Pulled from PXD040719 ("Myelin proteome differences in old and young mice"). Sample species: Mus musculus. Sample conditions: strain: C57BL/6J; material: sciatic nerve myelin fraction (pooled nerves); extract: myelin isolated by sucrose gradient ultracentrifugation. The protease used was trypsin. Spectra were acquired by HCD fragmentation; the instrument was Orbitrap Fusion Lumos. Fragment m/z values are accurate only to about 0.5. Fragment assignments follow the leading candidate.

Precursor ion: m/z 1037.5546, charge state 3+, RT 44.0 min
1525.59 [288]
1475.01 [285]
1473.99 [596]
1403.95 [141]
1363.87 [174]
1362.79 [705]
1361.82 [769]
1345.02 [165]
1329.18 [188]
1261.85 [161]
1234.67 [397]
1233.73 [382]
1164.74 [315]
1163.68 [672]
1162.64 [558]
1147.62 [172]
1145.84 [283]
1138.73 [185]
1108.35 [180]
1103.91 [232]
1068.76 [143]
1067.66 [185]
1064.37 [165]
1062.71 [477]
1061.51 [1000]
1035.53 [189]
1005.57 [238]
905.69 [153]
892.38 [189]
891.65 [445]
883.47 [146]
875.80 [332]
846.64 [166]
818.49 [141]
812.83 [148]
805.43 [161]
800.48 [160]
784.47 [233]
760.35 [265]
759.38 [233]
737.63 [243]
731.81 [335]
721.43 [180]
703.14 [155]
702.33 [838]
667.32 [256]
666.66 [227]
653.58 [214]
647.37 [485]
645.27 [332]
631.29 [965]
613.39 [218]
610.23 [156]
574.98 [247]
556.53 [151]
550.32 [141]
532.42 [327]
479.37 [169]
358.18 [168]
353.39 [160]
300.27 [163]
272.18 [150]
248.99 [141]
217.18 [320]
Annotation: y4+ = 532.42, y5+ = 647.37, y6+ = 760.35, y7+ = 891.65, y9+ = 1061.51, y10+ = 1162.64, y11+ = 1233.73, y13+ = 1361.82, b2+ = 300.27, b10+ = 1147.62, b11++ = 631.29, b12++ = 666.66, b13++ = 702.33, b14+ = 1473.99, b14++ = 737.63, b16++ = 875.80, a2+ = 272.18, y9+ iso1 = 1062.71, y13+ iso1 = 1362.79, b14+ iso1 = 1475.01
Hits:
1. WLVVNVAHDLLAAALYGAATGIMIDQTQR: high, 99%
Calculated monoisotopic mass: 3109.6383 Da | Precursor mass error: +1.2 ppm | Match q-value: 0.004 | From protein: MARVEL domain-containing protein 1 (Marveld1, Q7TQJ1) | Position in protein: 94-122 | Taxon: Mus musculus | Measured neutral mass: 3109.642 Da